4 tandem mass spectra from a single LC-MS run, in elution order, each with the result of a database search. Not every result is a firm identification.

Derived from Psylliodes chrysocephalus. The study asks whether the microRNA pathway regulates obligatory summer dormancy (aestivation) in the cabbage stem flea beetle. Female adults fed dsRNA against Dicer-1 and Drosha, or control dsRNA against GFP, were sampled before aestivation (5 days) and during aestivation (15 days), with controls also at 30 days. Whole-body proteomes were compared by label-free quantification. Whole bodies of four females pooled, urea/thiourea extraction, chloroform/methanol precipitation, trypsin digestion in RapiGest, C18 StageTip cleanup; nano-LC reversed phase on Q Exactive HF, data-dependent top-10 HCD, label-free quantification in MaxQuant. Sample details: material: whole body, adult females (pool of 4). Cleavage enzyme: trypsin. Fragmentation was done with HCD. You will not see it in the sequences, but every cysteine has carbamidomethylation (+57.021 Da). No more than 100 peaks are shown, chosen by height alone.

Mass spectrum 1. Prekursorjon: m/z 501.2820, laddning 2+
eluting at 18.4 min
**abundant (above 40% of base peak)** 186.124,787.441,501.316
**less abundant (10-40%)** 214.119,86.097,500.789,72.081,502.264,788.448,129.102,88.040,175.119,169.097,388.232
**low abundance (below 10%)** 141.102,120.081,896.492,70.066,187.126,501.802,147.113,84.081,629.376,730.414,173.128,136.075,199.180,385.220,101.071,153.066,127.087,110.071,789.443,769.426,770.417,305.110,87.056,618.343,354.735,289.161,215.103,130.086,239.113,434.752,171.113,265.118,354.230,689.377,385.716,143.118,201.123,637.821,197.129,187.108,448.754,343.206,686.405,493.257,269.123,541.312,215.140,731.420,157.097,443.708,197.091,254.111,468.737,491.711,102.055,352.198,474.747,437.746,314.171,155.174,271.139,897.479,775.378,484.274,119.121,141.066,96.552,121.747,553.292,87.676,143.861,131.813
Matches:
1. NVGTQIVNR with an M+1 precursor, probability 0.99
Peak annotations:
mz,ion
175.12,y1+
289.16,y2+
388.23,y3+
629.38,y5+
730.41,y6+
787.44,y7+
214.12,b2+
271.14,b3+
769.43,y7-H2O+
770.42,y7-NH3+
385.22,y7-H2O++
385.72,y7-NH3++
434.75,y8-H2O++
197.09,b2-NH3+
254.11,b3-NH3+
87.06,a1+
186.12,a2+
129.10,internal-VG-CO
157.10,internal-VG
72.08,Imm-V
86.10,Imm-L/I
101.07,Imm-Q
187.13,a2+ iso1
731.42,y6+ iso1
788.45,y7+ iso1

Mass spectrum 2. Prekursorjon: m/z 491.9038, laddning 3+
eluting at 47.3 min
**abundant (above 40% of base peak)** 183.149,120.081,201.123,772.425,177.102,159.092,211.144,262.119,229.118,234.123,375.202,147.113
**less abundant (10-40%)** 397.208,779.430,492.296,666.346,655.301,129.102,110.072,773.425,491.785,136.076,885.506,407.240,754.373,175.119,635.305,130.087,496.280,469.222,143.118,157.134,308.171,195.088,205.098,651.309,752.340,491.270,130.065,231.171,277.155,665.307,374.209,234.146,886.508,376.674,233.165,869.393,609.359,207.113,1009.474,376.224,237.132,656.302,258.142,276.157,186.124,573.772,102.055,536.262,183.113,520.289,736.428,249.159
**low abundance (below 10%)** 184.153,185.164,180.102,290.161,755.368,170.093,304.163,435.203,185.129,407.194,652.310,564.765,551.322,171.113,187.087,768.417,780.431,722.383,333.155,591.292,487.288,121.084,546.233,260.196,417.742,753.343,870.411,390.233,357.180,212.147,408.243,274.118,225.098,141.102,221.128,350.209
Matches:
1. HGLVEDWDLMEK with an M+2 precursor, probability 0.99
Peak annotations:
mz,ion
147.11,y1+
276.16,y2+
407.19,y3+
520.29,y4+
635.31,y5+
195.09,b2+
308.17,b3+
407.24,b4+
651.31,b6+
129.10,y1-H2O+
130.09,y1-NH3+
258.14,y2-H2O+
290.16,b3-H2O+
102.06,Imm-E
110.07,Imm-H
159.09,Imm-W
408.24,b4+ iso1
652.31,b6+ iso1

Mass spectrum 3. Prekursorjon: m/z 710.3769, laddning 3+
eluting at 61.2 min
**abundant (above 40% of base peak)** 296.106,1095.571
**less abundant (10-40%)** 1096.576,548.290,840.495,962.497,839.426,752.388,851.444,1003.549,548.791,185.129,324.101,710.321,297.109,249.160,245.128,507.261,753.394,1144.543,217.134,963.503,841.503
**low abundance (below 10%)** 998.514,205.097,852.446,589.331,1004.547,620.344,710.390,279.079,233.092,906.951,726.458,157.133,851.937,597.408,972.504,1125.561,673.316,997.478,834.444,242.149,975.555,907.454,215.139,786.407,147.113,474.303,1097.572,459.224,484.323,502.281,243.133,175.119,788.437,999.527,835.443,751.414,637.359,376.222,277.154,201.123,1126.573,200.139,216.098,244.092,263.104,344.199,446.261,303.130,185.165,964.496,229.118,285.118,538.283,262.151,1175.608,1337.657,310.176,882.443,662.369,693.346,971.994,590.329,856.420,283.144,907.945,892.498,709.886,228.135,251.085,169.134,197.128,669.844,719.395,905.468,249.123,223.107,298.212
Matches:
1. LALQGLGHAAENLSYDLVSR with an M+2 precursor, probability 0.98
Peak annotations:
mz,ion
175.12,y1+
262.15,y2+
474.30,y4+
589.33,y5+
752.39,y6+
839.43,y7+
1337.66,y12+
851.44,y16++
971.99,y18++
185.13,b2+
298.21,b3+
1175.61,b12+
245.13,y2-NH3+
344.20,y3-NH3+
906.95,y17-NH3++
998.51,y19-H2O++
157.13,a2+
228.14,internal-GLG
590.33,y5+ iso1
753.39,y6+ iso1
907.45,y17-NH3++ iso1
972.50,y18++ iso1
Probably mixed in: RLTILENYYGADVIMAASK/3 at m/z 710.04, with y1+ 147.11, y4+ 376.22, b4+ 484.32, y5+ 507.26, b5+ 597.41, y6+ 620.34, b7+ 840.50, y10+ 962.50, b8+ 1003.55, y11+ 1125.56

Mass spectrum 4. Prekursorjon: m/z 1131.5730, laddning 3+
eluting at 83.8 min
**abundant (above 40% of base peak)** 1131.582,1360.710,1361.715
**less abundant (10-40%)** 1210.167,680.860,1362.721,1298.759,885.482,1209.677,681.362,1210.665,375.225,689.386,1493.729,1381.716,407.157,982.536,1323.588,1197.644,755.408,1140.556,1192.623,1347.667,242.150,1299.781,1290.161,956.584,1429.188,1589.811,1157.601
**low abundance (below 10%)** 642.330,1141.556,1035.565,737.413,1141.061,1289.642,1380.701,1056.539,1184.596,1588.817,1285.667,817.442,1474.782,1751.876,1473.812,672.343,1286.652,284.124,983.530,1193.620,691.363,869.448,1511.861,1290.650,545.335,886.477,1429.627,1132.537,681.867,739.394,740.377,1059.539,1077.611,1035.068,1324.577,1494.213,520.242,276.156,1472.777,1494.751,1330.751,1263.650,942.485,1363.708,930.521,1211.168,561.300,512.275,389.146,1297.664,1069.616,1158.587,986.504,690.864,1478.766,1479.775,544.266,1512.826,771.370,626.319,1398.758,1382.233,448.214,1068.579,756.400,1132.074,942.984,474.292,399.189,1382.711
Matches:
1. GIAVGIDHLLELVDMSQSN(deam)IQTGNPNLLESGR with an M+1 precursor, probability 0.35
2. GIAVGIDHLLELVDMSQSNIQTGNPNLLESGR with an M+2 precursor, probability 0.25
3. GIAVGIDHLLELVDMSQSNIQ(deam)TGNPNLLESGR with an M+1 precursor, probability 0.20
4. GIAVGIDHLLELVDMSQ(deam)SNIQTGNPNLLESGR with an M+1 precursor, probability 0.10
The 1 Da shift has two readings: isotope or deamidation.
Peak annotations for the leading candidate:
mz,ion
448.21,y4+
561.30,y5+
885.48,y8+
1056.54,y10+
1157.60,y11+
1285.67,y12+
1398.76,y13+
242.15,b3+
1330.75,b13+
1472.78,b28++
544.27,y5-NH3+
1140.56,y11-NH3+
1380.70,y13-H2O+
1381.72,y13-NH3+
690.86,y13-H2O++
691.36,y13-NH3++
1141.56,y11-NH3+ iso1
1382.71,y13-NH3+ iso1